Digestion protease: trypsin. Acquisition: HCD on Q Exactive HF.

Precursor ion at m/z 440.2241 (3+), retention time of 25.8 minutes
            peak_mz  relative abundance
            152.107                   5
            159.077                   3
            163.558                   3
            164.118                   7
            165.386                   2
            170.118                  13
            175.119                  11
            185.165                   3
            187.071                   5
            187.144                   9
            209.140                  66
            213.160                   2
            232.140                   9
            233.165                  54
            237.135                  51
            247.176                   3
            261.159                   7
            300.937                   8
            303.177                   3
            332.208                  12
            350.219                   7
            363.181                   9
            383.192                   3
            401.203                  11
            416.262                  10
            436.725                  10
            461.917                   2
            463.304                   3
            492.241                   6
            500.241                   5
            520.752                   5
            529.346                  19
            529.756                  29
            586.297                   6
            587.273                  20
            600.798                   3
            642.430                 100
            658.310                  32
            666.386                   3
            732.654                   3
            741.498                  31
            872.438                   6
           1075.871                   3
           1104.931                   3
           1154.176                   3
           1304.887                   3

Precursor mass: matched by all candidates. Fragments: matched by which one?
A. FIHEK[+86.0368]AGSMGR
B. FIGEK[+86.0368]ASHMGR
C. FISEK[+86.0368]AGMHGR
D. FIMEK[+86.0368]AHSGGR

B fits best. Matched b and y ions per candidate: 6 for A, 11 for B, 6 for C and 5 for D.

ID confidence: 0.90
Explained peaks: y1+ at 175.119; y2+ at 232.140; a2+ at 233.165; b2+ at 261.159; y3+ at 363.181; internal GEK[+86.0368]-H2O at 383.192; internal GEK[+86.0368] at 401.203; y7++ at 436.725; y8-H2O++ at 492.241; y4+ at 500.241; y9-H2O++ at 520.752; y9++ at 529.756; y10++ at 586.297; y5+ at 587.273; y6+ at 658.310; y7+ at 872.438